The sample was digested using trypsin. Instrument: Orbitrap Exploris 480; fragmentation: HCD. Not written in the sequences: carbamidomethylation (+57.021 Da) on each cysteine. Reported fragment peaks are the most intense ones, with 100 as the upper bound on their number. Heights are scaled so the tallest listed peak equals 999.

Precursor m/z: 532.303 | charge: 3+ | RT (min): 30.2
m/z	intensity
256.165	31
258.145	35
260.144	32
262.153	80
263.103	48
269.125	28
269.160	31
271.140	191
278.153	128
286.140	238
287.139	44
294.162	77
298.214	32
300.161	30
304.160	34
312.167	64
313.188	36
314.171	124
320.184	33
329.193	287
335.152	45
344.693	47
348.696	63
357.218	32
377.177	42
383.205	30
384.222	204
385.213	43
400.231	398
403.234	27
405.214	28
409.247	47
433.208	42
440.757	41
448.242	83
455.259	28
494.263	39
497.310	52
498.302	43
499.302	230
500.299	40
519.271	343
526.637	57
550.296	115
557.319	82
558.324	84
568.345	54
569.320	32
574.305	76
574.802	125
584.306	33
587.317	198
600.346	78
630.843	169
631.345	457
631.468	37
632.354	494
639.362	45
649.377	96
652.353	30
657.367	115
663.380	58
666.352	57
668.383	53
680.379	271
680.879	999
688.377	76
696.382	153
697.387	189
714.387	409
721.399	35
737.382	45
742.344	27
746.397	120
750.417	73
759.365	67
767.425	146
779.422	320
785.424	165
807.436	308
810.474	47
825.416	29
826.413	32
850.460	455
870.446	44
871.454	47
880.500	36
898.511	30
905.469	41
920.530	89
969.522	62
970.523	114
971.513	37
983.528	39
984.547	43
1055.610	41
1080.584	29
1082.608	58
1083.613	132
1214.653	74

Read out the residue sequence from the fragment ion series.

Precursor: m/z 532.303; charge: 3+; neutral mass: 1593.887 Da.

Reading from the C-terminal end, the y series starts at water plus a proton (19.018):
y? 329.193: +310.175 = a gap, left open
y? 400.231: +71.038 = A
y? 499.302: +99.071 = V
y? 600.346: +101.044 = T
y? 657.367: +57.021 = G
y? 714.387: +57.020 = G
y? 785.424: +71.037 = A
y? 898.511: +113.087 = L/I
Spacing between the final y ion and MH+: 696.38 = a gap, left open

From the N-terminus, the b series, with one proton (1.007) as its origin:
b? 271.140: +270.133 = maybe N + R; order not shown
b? 384.222: +113.082 = L/I
b? 497.310: +113.088 = L/I
b? 568.345: +71.035 = A
b? 697.387: +129.042 = E
b? 810.474: +113.087 = L/I

From these steps alone: {270.133}LLAELAGGTVA{310.175}. L is written for L/I.

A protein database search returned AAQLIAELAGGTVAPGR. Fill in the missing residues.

AAQ accounts for the 270.133 gap (calc. 270.133).
PGR accounts for the 310.175 gap (calc. 310.175).
The peptide's calculated mass is 1593.884 Da.

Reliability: 0.99
Interpreted peaks: 329.193 is y3 | 400.231 is y4 | 499.302 is y5 | 600.346 is y6 | 657.367 is y7 | 714.387 is y8 | 785.424 is y9 | 898.511 is y10 | 271.140 is b3 | 384.222 is b4 | 497.310 is b5 | 568.345 is b6 | 697.387 is b7 | 810.474 is b8 | 312.167 is y3-NH3 | 383.205 is y4-NH3 | 639.362 is y7-H2O | 320.184 is y7-H2O(2+) | 696.382 is y8-H2O | 348.696 is y8-H2O(2+) | 880.500 is y10-H2O | 440.757 is y10-H2O(2+) | 1080.584 is y12-H2O | 920.530 is b10-H2O | 258.145 is internal GTV | 298.214 is internal LIA | 313.188 is internal AQL | 314.171 is internal IAE